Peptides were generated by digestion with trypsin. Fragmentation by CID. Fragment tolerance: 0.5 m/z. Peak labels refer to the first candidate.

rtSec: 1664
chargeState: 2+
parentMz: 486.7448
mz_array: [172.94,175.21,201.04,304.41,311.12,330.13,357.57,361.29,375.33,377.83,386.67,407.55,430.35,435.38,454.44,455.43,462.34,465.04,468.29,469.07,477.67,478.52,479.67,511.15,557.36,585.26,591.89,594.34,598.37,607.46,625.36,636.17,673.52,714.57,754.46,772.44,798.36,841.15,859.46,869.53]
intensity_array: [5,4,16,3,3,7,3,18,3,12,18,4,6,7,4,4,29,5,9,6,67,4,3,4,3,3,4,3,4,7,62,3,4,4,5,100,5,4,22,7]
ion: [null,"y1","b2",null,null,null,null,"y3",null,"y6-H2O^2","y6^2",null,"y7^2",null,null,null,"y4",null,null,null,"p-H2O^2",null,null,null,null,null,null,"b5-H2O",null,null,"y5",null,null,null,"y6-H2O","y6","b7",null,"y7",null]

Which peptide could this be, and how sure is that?
LSFYTGER
P(correct): 99%